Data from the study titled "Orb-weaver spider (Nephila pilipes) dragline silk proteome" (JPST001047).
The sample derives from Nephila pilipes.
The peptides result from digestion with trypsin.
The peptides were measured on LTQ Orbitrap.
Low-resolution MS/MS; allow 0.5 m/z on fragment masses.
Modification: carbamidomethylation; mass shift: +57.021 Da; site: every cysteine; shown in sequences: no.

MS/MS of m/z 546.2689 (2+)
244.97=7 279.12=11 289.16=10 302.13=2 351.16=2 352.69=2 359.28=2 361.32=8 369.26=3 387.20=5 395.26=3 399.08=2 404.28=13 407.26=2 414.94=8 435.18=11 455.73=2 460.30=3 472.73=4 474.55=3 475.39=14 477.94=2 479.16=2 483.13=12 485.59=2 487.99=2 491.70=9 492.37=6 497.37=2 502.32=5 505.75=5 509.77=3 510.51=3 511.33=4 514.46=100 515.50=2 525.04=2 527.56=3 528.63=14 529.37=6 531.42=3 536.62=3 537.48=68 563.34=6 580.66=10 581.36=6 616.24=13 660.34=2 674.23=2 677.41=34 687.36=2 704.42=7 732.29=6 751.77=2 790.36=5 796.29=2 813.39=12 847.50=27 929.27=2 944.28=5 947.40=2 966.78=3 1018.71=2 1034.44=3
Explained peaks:
279.12  y2
435.18  y3
563.34  y4
677.41  y5
790.36  y6
847.50  y7
472.73  y8 2+
244.97  b2
302.13  b3
414.94  b4
529.37  b5
813.39  b7
511.33  b5-H2O
796.29  b7-NH3
537.48  precursor-H2O 2+
Candidate: M(+15.99)PGINQRPY
Posterior probability: 90%
Not ruled out: MP(+15.99)GINQRPY, probability 10%
The peaks do not settle the modification site.
PTMs: oxidation on M1
Molecular formula: C47H74N14O14S
Monoisotopic mass: 1090.5230 Da
Error: +0.3 ppm
Explained intensity: 39%
Protein: Uncharacterized protein (NPIL_96511, A0A8X6PXK8)
Species: Nephila pilipes
Precursor neutral mass: 1090.523 Da
Specificity: one end was not made by the enzyme
Residues the ladder does not order: P8-Y9